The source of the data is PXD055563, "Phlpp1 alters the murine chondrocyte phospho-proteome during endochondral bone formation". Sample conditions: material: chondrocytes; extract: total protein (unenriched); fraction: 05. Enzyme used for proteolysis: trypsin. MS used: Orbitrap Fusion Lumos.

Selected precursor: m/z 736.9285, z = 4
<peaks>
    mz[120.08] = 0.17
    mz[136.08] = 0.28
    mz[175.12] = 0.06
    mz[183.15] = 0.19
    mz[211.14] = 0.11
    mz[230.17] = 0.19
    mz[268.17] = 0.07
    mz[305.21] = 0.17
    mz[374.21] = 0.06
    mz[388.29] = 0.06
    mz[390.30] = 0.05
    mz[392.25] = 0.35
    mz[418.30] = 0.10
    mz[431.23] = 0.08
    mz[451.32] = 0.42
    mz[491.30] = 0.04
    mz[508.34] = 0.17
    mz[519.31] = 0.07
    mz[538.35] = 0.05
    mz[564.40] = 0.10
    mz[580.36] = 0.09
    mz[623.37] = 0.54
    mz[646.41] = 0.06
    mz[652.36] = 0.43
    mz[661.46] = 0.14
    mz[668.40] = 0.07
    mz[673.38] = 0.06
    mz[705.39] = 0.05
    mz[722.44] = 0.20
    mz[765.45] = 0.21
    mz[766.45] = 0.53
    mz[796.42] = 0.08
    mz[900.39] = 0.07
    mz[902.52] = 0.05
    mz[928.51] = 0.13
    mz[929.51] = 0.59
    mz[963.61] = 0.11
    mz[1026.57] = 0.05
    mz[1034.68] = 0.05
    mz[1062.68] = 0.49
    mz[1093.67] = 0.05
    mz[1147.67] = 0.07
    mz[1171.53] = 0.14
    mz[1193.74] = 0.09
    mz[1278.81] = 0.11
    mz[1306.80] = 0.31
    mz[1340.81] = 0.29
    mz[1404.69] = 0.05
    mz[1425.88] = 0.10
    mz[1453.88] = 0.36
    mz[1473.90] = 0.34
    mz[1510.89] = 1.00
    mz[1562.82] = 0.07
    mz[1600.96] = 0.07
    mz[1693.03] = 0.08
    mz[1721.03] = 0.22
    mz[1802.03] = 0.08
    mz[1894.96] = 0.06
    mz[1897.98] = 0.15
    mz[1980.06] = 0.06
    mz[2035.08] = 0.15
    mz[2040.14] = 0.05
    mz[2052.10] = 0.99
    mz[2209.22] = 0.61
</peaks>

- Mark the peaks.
  1510.89,b8
1062.68,b4
451.32,y1
1453.88,b7
1306.80,b6
1721.03,b10
508.34,y2
120.08,imm F
305.21,tag ion
963.61,b3
1278.81,a6
1425.88,a7
1693.03,a10
268.17,int(GPL)
1034.68,a4
2040.14,b13

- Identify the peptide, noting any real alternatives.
  (tmtpro)-K(tmtpro)PEVPFFGPLFDGAIVNGK(tmtpro)
Reliability: 0.90

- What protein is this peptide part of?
  Ral GTPase-activating protein subunit alpha-1 (Ralgapa1, Q6GYP7), residues 1947 to 1965.

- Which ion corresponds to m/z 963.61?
  The signal at m/z 963.61 corresponds to b3, namely the first 3 residues (KPE), charge 1+.

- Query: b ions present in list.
  b3, b4, b6, b7, b8, b10 and b13.